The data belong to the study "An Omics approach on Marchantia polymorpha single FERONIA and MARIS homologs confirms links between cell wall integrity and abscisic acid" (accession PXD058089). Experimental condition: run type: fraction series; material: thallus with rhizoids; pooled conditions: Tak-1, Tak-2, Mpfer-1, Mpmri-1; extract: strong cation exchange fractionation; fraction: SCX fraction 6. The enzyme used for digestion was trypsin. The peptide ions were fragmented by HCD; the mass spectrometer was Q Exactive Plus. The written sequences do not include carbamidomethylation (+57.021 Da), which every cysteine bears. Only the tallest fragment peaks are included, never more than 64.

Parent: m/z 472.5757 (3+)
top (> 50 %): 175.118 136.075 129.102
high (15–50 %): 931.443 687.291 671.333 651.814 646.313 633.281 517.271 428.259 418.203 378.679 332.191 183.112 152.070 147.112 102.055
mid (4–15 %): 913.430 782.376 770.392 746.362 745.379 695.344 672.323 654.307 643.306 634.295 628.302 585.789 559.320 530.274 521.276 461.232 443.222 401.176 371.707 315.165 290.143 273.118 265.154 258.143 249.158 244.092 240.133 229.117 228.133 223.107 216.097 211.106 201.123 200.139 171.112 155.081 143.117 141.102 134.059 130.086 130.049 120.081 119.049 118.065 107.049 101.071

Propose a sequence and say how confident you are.
LNEKGEVEVQDR (confidence 0.99)

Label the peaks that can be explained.
101.07	Imm-Q
102.06	Imm-E
175.12	y1
200.14	a2
211.11	b2-NH3
228.13	b2
273.12	y2-NH3
290.14	y2
315.17	internal-EKG
401.18	y3-NH3
418.20	y3
517.27	y4
530.27	y9++
585.79	y10-H2O++
628.30	y5-H2O
643.31	y11-NH3++
646.31	y5
651.81	y11++
654.31	b6-NH3
671.33	b6
745.38	y6
913.43	y8-H2O
931.44	y8

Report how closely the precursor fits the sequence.
With a calculated m/z of 472.5757, the error comes to 0.0 ppm.

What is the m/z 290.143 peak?
Identity of m/z 290.143: y2 - the last 2 residues (DR), charge 1+.

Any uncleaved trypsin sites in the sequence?
1 left uncut: after K4.